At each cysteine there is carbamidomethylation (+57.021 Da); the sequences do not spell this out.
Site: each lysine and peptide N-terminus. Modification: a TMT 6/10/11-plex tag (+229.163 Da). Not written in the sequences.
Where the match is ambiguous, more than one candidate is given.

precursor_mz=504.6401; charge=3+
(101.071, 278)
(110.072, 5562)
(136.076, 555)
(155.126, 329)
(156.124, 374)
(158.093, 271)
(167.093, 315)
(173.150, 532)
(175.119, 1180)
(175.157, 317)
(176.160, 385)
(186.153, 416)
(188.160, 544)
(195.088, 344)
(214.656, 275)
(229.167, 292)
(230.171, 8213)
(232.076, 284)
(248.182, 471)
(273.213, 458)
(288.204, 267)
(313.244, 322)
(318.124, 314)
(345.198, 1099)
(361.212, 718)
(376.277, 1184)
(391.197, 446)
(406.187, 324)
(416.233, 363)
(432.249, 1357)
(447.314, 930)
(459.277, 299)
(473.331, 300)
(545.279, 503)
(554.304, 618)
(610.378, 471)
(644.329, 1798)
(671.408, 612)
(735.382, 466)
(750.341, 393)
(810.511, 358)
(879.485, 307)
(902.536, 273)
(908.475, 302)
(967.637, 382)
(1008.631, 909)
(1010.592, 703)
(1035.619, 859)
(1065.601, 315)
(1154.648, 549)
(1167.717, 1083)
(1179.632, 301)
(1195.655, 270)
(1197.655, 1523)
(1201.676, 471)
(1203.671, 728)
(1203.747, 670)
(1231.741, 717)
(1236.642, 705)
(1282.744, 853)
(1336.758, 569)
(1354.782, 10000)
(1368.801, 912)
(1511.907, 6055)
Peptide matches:
#1 DAEKYAK | good
Mods: only the fixed ones
Share of listed intensity explained: 33%
Backbone bonds with an ion: 6 of 6
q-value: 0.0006
Protein match: Heat shock protein 75 kDa, mitochondrial (TRAP1, Q12931)
Species: Homo sapiens
Precursor neutral mass: 1510.898 Da
Order taken from the database: none
Peaks accounted for: 136.076 -> immonium Y, 230.171 -> cleaved tag, 345.198 -> b_1, 376.277 -> y_1, 416.233 -> b_2, 447.314 -> y_2, 545.279 -> b_3, 610.378 -> y_3, 902.536 -> b_4, 967.637 -> y_4, 1065.601 -> b_5, 1167.717 -> y_6, 1511.907 -> p

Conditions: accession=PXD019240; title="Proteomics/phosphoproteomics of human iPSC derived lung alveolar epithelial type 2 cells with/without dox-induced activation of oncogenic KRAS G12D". Sample source (organism): Homo sapiens. Sample conditions: strain: iPSC line with NKX2-1 GFP and SFTPC tdTomato reporters; material: iPSC-derived alveolar epithelial type 2 cells; genotype: doxycycline-inducible KRAS G12D in AAVS1; extract: whole proteome; tmt mix: doxycycline vs vehicle. Proteins were digested with trypsin. Spectra were acquired on Q Exactive HF-X. Peaks come from MaxQuant's processed lists, in which most multiply charged fragments are given as 1+.